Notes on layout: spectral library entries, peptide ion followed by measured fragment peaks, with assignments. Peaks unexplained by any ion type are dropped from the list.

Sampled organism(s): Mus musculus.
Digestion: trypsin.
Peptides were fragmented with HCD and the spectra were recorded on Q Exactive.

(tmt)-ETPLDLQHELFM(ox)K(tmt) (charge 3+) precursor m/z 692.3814
[101.071,7%] imm Q
[110.072,100%] imm H
[230.170,39%] intact tag
[239.114,9%] int. HE-28
[249.098,21%] int. HE-18
[267.109,21%] int. HE
[326.172,10%] int. PLD
[331.218,6%] a1
[359.213,19%] b1
[376.276,33%] y1
[432.266,7%] a2
[459.313,47%] y2-64
[460.261,42%] b2
[523.312,7%] y2
[582.317,17%] b8(2+)
[606.382,53%] y3-64
[638.328,6%] b9-17(2+)
[646.838,22%] b9(2+)
[670.393,16%] b4
[719.466,44%] y4-64
[783.465,7%] y4
[785.425,92%] b5
[848.509,27%] y5-64
[898.509,27%] b6
[985.570,8%] y6-64
[998.576,5%] a7
[1026.568,47%] b7
ID confidence: 0.99

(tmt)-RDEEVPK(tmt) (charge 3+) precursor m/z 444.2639
[102.056,13%] imm E
[193.640,8%] b1(2+)
[230.171,54%] intact tag
[237.168,24%] y2(2+)
[251.153,46%] b2(2+)
[315.675,38%] b3(2+)
[376.276,50%] y1
[380.196,62%] b4(2+)
[429.730,8%] b5(2+)
[473.330,100%] y2
[484.273,13%] b2-17
[501.300,7%] b2
[613.316,18%] b3-17
[731.390,7%] a4
[742.358,19%] b4-17
[759.383,22%] b4
ID confidence: 0.99

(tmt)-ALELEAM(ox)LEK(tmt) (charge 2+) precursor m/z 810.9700
[230.170,100%] intact tag
[273.212,14%] a1
[301.208,27%] b1
[376.276,40%] y1
[414.292,19%] b2
[505.319,11%] y2
[543.335,37%] b3
[656.420,11%] b4
[701.440,8%] y4-64
[772.478,12%] y5-64
[778.969,33%] p-64(2+)
[785.463,18%] b5
[856.501,11%] b6
ID confidence: 0.99

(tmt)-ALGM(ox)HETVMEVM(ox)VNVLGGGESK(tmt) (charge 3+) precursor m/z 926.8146
[110.072,38%] imm H
[219.117,14%] int. VM(ox)-28
[230.171,75%] intact tag
[247.112,13%] int. VM(ox)
[301.208,18%] b1
[376.276,44%] y1
[378.208,14%] b5(2+)
[442.729,29%] b6(2+)
[463.309,54%] y2
[471.314,17%] b3
[484.248,63%] b7-18(2+)
[493.254,32%] b7(2+)
[533.782,29%] b8-18(2+)
[542.786,25%] b8(2+)
[554.353,17%] b4-64
[608.307,31%] b9(2+)
[618.350,15%] b4
[649.370,14%] y4
[672.828,59%] b10(2+)
[706.395,31%] y5
[722.360,18%] b11(2+)
[763.416,100%] y6
[795.880,15%] b12(2+)
[876.500,59%] y7
ID confidence: 0.98

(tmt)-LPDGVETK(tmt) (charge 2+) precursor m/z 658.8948
[102.056,2%] imm E
[213.087,2%] int. PD
[230.170,100%] intact tag
[270.109,2%] int. PDG
[315.260,29%] a1
[343.254,31%] b1
[369.177,1%] int. PDGV
[376.276,14%] y1
[477.324,14%] y2
[498.220,1%] int. PDGVE
[555.335,11%] b3
[588.356,2%] y3-18
[606.367,7%] y3
[612.356,2%] b4
[762.456,20%] y5
[877.482,2%] y6
[974.537,18%] y7
ID confidence: 0.99